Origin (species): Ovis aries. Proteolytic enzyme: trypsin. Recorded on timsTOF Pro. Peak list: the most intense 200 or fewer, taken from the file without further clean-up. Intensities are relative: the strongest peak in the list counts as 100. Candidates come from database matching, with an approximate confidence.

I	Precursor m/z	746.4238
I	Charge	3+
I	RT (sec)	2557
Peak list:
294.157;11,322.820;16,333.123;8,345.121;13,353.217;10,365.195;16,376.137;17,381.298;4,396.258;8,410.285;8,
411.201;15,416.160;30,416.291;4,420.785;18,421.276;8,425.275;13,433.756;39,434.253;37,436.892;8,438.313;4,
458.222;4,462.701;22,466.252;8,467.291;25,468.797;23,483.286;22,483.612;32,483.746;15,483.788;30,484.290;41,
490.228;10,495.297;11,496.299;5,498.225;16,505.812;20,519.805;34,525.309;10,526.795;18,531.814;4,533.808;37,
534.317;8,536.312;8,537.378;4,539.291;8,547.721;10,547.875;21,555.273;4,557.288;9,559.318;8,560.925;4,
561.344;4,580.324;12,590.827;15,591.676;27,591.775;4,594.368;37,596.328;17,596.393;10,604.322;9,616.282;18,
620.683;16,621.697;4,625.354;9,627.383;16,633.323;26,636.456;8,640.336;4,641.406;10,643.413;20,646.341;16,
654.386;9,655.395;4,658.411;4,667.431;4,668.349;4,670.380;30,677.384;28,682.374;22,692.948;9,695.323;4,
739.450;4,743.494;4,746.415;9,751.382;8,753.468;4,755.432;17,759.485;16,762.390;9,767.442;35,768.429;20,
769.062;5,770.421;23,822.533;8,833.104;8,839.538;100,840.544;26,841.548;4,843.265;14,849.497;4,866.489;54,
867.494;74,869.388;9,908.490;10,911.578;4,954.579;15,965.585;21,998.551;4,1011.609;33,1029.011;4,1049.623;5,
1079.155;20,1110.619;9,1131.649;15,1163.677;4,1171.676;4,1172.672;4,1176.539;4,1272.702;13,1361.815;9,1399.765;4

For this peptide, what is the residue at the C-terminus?
K, lysine.

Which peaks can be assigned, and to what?
333.123 internal C(+57.02)TA, 416.291 y4, 433.756 b8^2, 434.253 b8^2+i, 458.222 b4, 483.286 b9^2, 533.808 b10^2, 555.273 b5, 643.413 y6, 668.349 b6, 677.384 y13-H2O^2, 767.442 b7, 839.538 y8, 840.544 y8+i, 841.548 y8+2i, 866.489 b8, 954.579 y18^2, 965.585 b9, 1011.609 y10, 1272.702 y12

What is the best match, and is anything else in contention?
(+42.01)-ASEKPIVVVTC(+57.02)TAPVNIAVVK, 99%

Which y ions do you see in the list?
y4, y6, y8, y10, y12 and y18.

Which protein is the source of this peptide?
Diphosphomevalonate decarboxylase (JEQ12_004892, A0A836A169), residues 2 to 22 (shared; other genes: 1).